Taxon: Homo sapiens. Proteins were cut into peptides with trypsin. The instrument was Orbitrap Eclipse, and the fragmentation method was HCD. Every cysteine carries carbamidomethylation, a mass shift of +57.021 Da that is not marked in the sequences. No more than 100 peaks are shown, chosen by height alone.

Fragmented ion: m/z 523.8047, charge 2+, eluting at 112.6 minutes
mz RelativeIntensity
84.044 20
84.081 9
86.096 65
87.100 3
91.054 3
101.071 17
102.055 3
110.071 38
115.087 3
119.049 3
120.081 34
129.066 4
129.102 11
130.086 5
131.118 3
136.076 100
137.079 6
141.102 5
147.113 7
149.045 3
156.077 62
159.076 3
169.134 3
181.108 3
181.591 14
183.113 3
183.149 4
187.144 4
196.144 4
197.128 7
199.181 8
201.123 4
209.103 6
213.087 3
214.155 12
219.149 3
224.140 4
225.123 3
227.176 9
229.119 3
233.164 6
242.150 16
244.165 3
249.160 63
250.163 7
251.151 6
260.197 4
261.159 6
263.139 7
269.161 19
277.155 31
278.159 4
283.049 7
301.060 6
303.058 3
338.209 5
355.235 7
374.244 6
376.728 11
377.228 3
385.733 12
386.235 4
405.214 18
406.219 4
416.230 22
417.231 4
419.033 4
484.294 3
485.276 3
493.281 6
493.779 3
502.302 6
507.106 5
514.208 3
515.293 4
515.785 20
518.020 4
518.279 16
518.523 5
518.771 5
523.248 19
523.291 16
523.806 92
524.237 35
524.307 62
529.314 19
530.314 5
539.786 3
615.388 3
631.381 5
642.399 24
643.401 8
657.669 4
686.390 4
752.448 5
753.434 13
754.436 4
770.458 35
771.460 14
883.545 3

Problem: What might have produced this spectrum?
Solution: YLQIIFLH
Reliability: secure, 99%

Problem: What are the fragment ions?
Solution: 136.076 immonium Y | 523.806 precursor 2+ | 86.096 immonium L/I | 249.160 a2 | 524.307 precursor 2+ iso1 | 156.077 y1 | 110.071 immonium H | 770.458 y6 | 120.081 immonium F | 277.155 b2 | 642.399 y5 | 416.230 y3 | 84.044 immonium Q-NH3 | 269.161 y2 | 529.314 y4 | 405.214 b3 | 101.071 immonium Q | 242.150 int LQ | 771.460 y6 iso1 | 753.434 y6-NH3 | 385.733 y6 2+ | 214.155 int LQ-CO | 227.176 int II | 199.181 int II-CO | 643.401 y5 iso1 | 250.163 a2 iso1 | 355.235 int LQI | 233.164 int IF-CO | 502.302 int QIIF | 251.151 y2-H2O | 137.079 immonium Y iso1 | 261.159 int IF | 374.244 int IIF | 631.381 b5 | 530.314 y4 iso1 | 278.159 b2 iso1 | 754.436 y6-NH3 iso1 | 417.231 y3 iso1 | 386.235 y6 2+ iso1 | 406.219 b3 iso1 | 515.293 precursor-NH3 2+ | 883.545 y7 | 87.100 immonium L/I iso1

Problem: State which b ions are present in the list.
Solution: b2, b3 and b5.

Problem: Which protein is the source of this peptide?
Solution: Asporin (ASPN, Q9BXN1), residues 313 to 320.

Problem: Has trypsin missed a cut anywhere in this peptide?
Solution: Missed sites: 0.

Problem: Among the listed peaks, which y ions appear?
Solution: y1, y2, y3, y4, y5, y6 and y7.